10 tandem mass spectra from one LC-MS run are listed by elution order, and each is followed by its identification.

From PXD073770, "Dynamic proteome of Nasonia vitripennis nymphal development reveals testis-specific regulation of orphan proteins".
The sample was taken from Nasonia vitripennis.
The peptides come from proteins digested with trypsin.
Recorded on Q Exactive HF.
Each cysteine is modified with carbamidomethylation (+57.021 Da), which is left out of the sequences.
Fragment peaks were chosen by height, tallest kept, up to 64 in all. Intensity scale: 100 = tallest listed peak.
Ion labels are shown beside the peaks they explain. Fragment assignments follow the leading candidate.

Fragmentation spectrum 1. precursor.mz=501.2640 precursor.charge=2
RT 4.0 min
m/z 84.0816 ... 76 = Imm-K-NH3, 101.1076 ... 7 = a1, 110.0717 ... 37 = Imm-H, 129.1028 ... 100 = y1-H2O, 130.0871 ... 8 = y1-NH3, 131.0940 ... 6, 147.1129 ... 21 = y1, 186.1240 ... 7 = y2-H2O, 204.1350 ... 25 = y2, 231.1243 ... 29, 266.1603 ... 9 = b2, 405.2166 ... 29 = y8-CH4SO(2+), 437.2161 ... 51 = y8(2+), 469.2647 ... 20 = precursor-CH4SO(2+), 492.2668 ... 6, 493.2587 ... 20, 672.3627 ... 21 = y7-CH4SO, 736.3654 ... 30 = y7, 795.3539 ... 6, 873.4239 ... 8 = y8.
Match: KHGM(+15.99)QSLGK
Chance of being right: 99%
Error: +1.0 ppm

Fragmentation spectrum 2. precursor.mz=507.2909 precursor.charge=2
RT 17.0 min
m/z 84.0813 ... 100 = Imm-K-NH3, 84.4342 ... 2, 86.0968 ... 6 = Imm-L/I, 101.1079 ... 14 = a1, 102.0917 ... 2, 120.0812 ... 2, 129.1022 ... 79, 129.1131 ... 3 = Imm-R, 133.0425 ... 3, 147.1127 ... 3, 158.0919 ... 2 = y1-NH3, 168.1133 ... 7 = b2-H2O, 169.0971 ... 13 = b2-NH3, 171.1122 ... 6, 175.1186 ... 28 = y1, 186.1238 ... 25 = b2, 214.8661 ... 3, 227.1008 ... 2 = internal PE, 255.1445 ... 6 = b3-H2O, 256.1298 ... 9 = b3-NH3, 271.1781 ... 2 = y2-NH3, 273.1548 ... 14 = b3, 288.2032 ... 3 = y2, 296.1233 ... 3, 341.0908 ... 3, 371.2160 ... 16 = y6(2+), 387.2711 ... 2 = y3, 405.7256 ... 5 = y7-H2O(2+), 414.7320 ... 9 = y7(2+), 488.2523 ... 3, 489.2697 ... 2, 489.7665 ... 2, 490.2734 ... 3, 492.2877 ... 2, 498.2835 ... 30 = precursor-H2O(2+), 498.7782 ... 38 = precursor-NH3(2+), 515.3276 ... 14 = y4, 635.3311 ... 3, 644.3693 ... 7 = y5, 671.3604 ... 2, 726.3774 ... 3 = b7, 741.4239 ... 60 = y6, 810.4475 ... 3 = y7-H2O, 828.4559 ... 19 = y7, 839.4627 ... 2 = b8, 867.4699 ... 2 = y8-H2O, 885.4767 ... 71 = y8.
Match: KGSPEQVLR
Chance of being right: 99%
Error: +0.7 ppm

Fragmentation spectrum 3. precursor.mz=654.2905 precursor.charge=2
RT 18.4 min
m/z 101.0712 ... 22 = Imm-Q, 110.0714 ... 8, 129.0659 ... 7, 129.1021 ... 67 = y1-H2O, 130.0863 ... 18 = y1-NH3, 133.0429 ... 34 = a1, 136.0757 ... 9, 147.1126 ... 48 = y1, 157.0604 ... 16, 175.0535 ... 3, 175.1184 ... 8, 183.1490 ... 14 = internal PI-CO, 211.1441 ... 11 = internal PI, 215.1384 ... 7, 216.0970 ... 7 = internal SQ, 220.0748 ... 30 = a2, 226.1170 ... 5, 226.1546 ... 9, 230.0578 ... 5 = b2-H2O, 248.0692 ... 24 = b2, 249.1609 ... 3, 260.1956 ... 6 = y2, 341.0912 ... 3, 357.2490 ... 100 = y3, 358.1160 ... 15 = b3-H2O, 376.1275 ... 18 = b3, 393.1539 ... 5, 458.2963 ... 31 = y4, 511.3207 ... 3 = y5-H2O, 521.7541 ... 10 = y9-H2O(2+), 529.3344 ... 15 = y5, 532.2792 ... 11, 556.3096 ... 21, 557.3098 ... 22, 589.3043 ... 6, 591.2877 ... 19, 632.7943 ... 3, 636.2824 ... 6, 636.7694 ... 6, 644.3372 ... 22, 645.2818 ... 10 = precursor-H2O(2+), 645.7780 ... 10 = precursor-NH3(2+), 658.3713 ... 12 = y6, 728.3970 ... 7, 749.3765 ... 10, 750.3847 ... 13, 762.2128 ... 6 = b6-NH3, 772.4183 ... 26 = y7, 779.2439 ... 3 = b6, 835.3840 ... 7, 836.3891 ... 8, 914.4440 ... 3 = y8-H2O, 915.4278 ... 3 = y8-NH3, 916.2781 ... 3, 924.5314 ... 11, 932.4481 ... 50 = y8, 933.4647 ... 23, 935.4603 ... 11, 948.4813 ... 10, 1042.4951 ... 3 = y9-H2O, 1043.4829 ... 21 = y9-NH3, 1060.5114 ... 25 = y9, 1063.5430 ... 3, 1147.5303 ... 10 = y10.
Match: CSQCNEATPIK
Chance of being right: 99%
Error: +1.4 ppm

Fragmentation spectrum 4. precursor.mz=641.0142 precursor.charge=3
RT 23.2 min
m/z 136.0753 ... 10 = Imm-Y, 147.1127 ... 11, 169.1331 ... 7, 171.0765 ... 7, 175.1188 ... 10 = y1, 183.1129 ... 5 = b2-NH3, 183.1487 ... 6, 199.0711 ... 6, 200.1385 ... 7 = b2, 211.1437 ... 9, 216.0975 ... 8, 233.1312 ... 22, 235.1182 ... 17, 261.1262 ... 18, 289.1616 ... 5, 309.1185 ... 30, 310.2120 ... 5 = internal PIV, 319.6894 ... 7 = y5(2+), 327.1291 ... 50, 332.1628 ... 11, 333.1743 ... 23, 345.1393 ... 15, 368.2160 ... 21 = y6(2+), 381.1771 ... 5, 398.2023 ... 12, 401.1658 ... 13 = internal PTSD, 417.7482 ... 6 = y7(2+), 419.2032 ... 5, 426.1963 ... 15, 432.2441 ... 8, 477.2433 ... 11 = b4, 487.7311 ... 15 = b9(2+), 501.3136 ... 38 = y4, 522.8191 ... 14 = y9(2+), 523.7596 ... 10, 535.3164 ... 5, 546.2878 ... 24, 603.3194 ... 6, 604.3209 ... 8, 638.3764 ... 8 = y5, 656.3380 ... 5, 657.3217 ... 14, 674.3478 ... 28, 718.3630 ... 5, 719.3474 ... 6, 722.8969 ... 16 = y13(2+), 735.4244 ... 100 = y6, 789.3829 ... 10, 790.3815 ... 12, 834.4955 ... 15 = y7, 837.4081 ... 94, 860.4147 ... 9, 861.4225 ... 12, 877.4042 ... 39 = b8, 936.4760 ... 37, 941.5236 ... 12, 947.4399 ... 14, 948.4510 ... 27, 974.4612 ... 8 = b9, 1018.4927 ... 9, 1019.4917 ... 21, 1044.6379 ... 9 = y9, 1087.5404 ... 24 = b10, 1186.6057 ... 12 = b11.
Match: KANYPTSDPIVPHPTKR
Chance of being right: 99%
Error: -0.5 ppm
Probably co-isolated: ESQVYQNVGEK [z=2] - y1 147.1127, y3 333.1743, b3 345.1393, y4 432.2441, y5 546.2878, y6 674.3478, y7 837.4081, y8 936.4760

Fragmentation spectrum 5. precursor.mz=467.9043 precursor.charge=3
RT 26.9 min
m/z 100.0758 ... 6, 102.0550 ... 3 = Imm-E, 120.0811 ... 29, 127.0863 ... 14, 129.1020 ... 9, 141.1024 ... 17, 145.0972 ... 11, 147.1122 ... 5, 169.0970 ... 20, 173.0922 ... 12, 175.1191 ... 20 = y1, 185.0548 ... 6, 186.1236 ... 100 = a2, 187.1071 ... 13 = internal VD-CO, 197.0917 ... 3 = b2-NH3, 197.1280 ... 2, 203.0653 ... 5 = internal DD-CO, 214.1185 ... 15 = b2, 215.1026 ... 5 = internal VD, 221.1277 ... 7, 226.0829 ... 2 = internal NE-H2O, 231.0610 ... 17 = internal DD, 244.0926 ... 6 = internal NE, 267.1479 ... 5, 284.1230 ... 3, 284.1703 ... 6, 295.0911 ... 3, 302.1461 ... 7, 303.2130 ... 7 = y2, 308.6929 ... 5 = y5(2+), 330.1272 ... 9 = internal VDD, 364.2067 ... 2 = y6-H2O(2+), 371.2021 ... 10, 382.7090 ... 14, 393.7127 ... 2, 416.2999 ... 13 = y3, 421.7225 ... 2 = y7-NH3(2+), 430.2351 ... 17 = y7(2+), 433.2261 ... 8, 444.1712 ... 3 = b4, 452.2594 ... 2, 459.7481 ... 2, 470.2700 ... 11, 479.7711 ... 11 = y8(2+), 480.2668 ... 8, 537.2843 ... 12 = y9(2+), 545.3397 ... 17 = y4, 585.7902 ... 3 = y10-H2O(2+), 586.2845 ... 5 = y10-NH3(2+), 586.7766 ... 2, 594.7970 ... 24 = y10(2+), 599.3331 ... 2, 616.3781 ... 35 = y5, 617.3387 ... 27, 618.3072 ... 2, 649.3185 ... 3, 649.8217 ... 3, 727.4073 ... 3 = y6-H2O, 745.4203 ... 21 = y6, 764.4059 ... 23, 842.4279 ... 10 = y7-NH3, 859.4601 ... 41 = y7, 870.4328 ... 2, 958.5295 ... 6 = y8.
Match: NVDDVNEAELKR
Chance of being right: 99%
Error: +1.1 ppm
Probably co-isolated: ATFFVSHK [z=2] - y1 147.1122, b2 173.0922, y2 284.1703, y3 371.2021, y4 470.2700, y5 617.3387, y6 764.4059

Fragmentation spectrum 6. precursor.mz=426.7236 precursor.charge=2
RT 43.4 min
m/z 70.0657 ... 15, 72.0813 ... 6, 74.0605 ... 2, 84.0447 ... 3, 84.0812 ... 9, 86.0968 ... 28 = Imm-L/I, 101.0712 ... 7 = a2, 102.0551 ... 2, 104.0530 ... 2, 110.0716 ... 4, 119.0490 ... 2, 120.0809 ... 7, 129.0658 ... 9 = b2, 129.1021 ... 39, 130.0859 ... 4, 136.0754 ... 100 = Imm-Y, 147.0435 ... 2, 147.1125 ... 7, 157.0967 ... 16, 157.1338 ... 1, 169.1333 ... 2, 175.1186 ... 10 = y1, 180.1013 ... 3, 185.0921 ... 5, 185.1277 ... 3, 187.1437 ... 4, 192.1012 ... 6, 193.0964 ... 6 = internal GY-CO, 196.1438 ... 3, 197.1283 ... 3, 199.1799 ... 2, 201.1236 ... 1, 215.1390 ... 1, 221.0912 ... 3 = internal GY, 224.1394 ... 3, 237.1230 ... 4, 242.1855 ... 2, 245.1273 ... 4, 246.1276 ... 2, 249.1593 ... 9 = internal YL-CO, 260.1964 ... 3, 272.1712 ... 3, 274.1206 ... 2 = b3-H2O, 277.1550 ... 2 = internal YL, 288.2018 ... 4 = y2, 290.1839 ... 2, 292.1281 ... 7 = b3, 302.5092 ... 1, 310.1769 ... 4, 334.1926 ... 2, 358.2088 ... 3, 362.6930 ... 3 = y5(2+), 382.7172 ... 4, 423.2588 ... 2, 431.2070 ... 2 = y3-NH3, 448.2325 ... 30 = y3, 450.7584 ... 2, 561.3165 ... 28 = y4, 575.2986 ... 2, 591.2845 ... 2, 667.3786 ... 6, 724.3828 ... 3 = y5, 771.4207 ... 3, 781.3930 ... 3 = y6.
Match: AGYLCLR
Chance of being right: 99%
Error: +0.3 ppm

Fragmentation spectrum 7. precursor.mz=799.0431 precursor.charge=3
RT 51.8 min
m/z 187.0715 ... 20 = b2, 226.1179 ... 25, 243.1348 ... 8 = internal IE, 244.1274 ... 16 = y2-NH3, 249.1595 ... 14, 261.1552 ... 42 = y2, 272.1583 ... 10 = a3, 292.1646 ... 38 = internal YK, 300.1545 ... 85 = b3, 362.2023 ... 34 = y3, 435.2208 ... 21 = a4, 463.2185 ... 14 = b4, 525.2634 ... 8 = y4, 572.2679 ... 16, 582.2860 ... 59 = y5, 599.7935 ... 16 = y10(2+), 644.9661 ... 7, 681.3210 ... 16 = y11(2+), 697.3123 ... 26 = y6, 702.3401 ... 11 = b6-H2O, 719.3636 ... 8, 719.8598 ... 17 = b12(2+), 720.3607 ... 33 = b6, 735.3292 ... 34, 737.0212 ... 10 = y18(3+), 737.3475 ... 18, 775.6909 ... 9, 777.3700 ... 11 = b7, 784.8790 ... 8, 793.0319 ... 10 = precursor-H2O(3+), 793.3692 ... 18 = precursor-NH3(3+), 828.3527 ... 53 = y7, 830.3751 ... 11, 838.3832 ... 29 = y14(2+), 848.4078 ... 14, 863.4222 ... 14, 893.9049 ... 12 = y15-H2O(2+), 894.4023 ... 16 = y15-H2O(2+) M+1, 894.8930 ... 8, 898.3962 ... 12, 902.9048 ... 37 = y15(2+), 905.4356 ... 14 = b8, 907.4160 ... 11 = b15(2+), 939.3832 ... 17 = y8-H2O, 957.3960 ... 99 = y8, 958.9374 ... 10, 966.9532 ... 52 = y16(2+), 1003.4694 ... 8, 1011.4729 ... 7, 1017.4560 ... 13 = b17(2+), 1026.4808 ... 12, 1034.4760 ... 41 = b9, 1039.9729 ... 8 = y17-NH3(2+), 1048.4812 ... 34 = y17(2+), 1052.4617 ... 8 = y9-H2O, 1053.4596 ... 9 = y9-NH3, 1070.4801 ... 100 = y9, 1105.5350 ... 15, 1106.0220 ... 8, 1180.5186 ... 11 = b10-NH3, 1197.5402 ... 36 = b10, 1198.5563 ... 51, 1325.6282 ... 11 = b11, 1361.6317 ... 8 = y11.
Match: ADLYKEGQEYKIEMDGYTNK
Chance of being right: 99%
Error: +1.1 ppm

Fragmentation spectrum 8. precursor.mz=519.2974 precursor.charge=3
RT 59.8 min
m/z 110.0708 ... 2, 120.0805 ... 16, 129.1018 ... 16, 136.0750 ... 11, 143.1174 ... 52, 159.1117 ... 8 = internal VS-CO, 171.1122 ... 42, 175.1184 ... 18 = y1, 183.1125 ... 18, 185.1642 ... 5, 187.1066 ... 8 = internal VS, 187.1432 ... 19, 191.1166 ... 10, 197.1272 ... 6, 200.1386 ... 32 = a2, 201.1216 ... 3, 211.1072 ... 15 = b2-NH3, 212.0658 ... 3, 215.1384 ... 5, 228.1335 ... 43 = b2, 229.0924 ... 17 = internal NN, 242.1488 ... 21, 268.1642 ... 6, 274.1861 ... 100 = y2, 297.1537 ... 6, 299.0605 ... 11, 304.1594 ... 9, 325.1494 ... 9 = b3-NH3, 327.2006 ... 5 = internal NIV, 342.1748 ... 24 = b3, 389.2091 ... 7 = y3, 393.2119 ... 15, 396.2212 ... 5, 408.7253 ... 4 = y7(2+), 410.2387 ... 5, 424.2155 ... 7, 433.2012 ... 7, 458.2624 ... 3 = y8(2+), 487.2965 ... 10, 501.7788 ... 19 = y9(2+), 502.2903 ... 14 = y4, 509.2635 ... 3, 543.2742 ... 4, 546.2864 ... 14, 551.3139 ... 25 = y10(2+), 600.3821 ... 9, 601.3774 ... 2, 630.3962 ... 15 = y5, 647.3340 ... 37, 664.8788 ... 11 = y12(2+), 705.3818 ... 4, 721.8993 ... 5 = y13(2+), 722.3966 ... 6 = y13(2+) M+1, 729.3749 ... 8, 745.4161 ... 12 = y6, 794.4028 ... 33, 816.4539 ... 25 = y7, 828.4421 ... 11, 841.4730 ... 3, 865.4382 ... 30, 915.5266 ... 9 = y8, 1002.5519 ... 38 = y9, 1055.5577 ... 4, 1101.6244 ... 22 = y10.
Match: LNNIVSVADKLDVR
Chance of being right: 99%
Error: -1.7 ppm
Probably co-isolated: GLAFTLEER [z=2] - b2 171.1122, b3 242.1488, y2 304.1594, y3 433.2012, y4 546.2864, y5 647.3340, y6 794.4028, y7 865.4382

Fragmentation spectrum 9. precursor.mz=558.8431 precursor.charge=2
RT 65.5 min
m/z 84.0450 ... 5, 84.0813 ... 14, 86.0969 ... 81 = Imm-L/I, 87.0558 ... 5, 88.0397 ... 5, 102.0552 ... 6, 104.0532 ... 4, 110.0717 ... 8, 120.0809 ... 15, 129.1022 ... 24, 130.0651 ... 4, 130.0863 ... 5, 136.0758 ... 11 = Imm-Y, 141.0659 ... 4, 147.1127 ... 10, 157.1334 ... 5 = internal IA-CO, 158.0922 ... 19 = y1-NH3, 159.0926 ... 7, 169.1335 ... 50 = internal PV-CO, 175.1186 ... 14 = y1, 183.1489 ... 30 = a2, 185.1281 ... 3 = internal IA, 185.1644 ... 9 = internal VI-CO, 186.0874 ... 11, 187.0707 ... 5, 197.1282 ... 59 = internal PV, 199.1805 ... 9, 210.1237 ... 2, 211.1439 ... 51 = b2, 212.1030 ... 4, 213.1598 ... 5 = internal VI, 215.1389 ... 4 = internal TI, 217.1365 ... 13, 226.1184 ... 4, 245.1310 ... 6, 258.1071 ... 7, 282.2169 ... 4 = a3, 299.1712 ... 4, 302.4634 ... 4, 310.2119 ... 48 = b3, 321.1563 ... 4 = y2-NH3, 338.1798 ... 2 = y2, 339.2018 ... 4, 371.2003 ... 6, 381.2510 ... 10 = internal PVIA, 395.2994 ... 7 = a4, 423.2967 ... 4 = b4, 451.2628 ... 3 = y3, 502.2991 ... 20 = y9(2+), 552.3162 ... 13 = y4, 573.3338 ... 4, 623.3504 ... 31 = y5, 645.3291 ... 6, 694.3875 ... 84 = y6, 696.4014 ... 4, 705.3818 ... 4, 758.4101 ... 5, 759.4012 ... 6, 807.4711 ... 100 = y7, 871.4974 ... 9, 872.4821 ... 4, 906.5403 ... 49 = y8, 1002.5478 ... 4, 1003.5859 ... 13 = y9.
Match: LPVIAATIYR
Chance of being right: 99%
Error: +1.2 ppm

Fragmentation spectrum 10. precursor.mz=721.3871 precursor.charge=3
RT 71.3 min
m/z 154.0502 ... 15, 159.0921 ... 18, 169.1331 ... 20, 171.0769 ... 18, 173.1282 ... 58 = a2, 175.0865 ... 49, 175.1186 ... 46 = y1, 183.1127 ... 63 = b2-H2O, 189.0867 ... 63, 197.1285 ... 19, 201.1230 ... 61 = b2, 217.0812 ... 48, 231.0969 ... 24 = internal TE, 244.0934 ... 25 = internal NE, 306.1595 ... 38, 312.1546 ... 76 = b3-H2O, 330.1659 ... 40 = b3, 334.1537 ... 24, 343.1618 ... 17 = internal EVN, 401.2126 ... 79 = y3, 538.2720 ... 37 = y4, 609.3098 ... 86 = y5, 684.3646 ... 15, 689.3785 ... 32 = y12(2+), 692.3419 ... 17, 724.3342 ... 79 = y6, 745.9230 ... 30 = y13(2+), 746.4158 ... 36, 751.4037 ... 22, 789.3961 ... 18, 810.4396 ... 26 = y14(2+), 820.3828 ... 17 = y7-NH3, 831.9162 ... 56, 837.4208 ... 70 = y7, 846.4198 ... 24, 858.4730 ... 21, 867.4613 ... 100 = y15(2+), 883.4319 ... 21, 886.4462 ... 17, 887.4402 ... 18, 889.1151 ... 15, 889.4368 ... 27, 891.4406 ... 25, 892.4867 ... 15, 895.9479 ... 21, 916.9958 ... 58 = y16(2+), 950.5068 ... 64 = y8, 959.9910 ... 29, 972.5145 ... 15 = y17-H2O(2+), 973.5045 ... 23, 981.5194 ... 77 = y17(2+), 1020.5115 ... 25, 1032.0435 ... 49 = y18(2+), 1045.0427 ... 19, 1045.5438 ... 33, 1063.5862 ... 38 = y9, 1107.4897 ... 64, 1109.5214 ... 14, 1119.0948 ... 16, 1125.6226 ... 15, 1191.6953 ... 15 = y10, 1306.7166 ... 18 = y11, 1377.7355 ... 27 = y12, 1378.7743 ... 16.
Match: VTEVNELADKLLLDAHPER
Chance of being right: 99%
Error: +0.7 ppm